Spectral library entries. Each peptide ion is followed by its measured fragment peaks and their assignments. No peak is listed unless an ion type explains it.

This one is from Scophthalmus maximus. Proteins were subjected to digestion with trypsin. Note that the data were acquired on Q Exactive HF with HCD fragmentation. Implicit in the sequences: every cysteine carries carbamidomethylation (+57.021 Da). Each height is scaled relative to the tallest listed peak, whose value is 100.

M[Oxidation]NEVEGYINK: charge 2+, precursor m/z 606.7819
(129.102 48) "y1-H2O"
(130.086 13) "y1-NH3"
(136.076 17) "imm Y"
(147.113 30) "y1"
(198.088 18) "b2-CH4SO"
(201.123 12) "EV-CO internal"
(228.135 5) "IN internal"
(229.117 10) "EV internal"
(243.146 5) "y2-H2O"
(244.128 13) "y2-NH3"
(245.058 20) "b2-NH3"
(261.156 78) "y2"
(262.086 79) "b2"
(327.130 16) "b3-CH4SO"
(350.135 10) "EGY internal"
(373.117 6) "b3-H2O"
(374.103 14) "b3-NH3"
(374.239 31) "y3"
(391.128 60) "b3"
(426.200 5) "b4-CH4SO"
(449.205 5) "VEGY internal"
(463.216 6) "EGYI internal"
(490.195 15) "b4"
(537.302 8) "y4"
(574.782 20) "parent-CH4SO++"
(594.325 63) "y5"
(597.780 6) "parent-H2O++"
(598.268 28) "parent-NH3++"
(619.242 5) "b5"
(705.355 21) "y6-H2O"
(723.368 100) "y6"
(822.440 87) "y7"
(839.327 6) "b7"
(933.468 10) "y8-H2O"
(951.478 48) "y8"
(1048.494 7) "y9-NH3"
(1065.523 24) "y9"
Assignment confidence: 0.99

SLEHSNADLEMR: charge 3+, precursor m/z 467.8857
(110.071 14) "imm H"
(158.093 6) "y1-NH3"
(173.128 100) "a2"
(175.119 20) "y1"
(201.123 35) "b2"
(289.134 5) "y2-NH3"
(306.159 42) "y2"
(417.191 5) "y3-H2O"
(435.202 41) "y3"
(536.745 6) "y9++"
(548.287 46) "y4"
(554.261 5) "b5"
(650.296 5) "b6-H2O"
(663.313 30) "y5"
(668.299 10) "b6"
(739.342 6) "b7"
(837.343 7) "b8-NH3"
(848.394 5) "y7"
(854.367 23) "b8"
(935.426 16) "y8"
Assignment confidence: 0.99

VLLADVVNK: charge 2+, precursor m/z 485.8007
(129.102 11) "y1-H2O"
(130.087 3) "y1-NH3"
(147.113 6) "y1"
(157.134 4) "LA-CO internal"
(185.129 5) "LA internal"
(185.165 100) "a2"
(187.109 2) "DV-CO internal"
(199.145 2) "VV internal"
(199.181 10) "LL-CO internal"
(213.160 52) "b2"
(215.104 2) "DV internal"
(227.176 3) "LL internal"
(243.145 2) "y2-H2O"
(244.130 4) "y2-NH3"
(261.156 20) "y2"
(286.139 5) "ADV internal"
(300.157 7) "LAD internal"
(314.174 2) "y6-H2O++"
(326.245 5) "b3"
(360.225 14) "y3"
(379.725 2) "y7++"
(385.209 5) "ADVV internal"
(399.224 10) "LADV internal"
(459.293 9) "y4"
(574.321 16) "y5"
(645.356 44) "y6"
(740.424 2) "y7-H2O"
(741.418 2) "y7-NH3"
(758.440 88) "y7"
(871.526 14) "y8"
Assignment confidence: 0.99

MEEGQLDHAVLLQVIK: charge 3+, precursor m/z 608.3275
(110.071 78) "imm H"
(129.102 49) "y1-H2O"
(130.086 25) "y1-NH3"
(143.118 39) "AV-CO internal"
(147.113 64) "y1"
(171.113 16) "AV internal"
(186.087 19) "GQ internal"
(233.095 100) "a2"
(260.197 37) "y2"
(261.090 65) "b2"
(359.264 17) "y3"
(487.322 17) "y4"
(568.340 15) "y10++"
(603.294 20) "b11-H2O++"
(713.485 21) "y6"
(717.429 49) "y13++"
(717.927 57) "y13++ iso1"
(772.944 30) "y14-H2O++"
(773.439 42) "y14-NH3++"
(781.947 80) "y14++"
(782.448 93) "y14++ iso1"
(812.555 17) "y7"
(837.462 40) "y15-H2O++"
(846.476 60) "y15++"
(846.975 77) "y15++ iso1"
(883.601 21) "y8"
(1135.681 15) "y10"
Assignment confidence: 0.99

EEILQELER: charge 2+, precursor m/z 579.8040
(175.119 19) "y1"
(199.180 20) "IL-CO internal"
(215.140 4) "EI-CO internal"
(227.176 8) "IL internal"
(231.098 28) "a2"
(241.082 17) "b2-H2O"
(242.150 8) "LQ internal"
(243.134 3) "EI internal"
(258.109 4) "QE internal"
(259.092 56) "b2"
(304.162 10) "y2"
(328.672 5) "y5-H2O++"
(354.166 21) "b3-H2O"
(355.233 3) "ILQ internal"
(372.176 15) "b3"
(385.708 4) "y6-NH3++"
(394.217 6) "y6++"
(417.245 19) "y3"
(450.764 3) "y7++"
(467.250 6) "b4-H2O"
(528.277 5) "y4-H2O"
(546.288 47) "y4"
(656.331 10) "y5-H2O"
(657.321 24) "y5-NH3"
(674.346 100) "y5"
(770.409 5) "y6-NH3"
(787.430 98) "y6"
(900.513 44) "y7"
(1029.552 2) "y8"
Assignment confidence: 0.99